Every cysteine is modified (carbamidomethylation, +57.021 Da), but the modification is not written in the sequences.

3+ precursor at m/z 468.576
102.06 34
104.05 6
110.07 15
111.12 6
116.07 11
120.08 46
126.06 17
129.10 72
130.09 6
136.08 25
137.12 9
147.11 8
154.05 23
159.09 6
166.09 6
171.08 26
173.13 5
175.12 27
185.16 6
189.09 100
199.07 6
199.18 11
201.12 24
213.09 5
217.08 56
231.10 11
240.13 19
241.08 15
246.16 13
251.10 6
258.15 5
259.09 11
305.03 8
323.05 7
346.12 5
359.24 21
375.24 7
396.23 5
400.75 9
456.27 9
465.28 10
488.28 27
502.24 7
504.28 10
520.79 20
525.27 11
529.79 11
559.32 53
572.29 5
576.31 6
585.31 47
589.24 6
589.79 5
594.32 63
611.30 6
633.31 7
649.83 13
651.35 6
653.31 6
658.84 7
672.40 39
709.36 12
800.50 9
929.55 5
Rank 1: SEEEEKLAELAR, probability 99%
Chemical formula: C58H98N16O24
Calculated mass: 1402.6940 Da
Matched intensity: 59%
Source protein: HAUS augmin-like complex subunit 7 (HAUS7, Q99871)
Position in protein: 209-220
Precursor neutral mass: 1402.706 Da
Interpreted peaks:
ion	m/z
a2+	189.09
y10++	594.32
b2+	217.08
y5+	559.32
y10-H2O++	585.31
y6+	672.40
Imm-E	102.06
y4+	488.28
y1+	175.12
y3+	359.24
y9-H2O++	520.79
internal EK-H2O	240.13
internal EE-H2O	241.08
y11-H2O++	649.83
y2+	246.16
y9++	529.79
internal EE	259.09
internal EE-CO	231.10
y8++	465.28
y8-H2O++	456.27
y7++	400.75
y7+	800.50
y11++	658.84
b2-H2O+	199.07
b3+	346.12
internal EK	258.15
y8+	929.55

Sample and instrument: Biological source: Homo sapiens. The sample: material: breast tumour tissue (FFPE) spiked with super-SILAC mix. Digestion enzyme: trypsin. Ion dissociation was performed by HCD.